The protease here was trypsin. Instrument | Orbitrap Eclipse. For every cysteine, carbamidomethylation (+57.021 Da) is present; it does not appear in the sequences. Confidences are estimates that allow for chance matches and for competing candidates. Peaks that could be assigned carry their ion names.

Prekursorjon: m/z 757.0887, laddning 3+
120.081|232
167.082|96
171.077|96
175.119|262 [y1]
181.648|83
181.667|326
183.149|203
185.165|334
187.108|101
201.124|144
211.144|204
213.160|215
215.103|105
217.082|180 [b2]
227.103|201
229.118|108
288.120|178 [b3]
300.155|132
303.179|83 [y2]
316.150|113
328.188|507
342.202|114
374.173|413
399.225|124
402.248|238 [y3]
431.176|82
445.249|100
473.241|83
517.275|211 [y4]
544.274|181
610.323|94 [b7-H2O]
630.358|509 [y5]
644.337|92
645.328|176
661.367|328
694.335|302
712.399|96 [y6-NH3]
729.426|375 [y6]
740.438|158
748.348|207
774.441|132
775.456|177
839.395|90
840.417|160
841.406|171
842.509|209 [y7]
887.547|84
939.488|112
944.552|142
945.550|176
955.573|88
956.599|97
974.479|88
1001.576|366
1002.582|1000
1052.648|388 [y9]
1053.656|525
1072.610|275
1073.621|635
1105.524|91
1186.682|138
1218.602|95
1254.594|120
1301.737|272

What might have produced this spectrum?
SEALGLGVM(ox)TELPLLVIDVQR (prob. 99%)
Probably mixed in: VLDLAGGLLPFELR, charge 2, m/z 756.94; its peaks: b2 = 213.160 | b3 = 328.188 | y5 = 661.367 | y8 = 944.552 | y9 = 1001.576 | y10 = 1072.610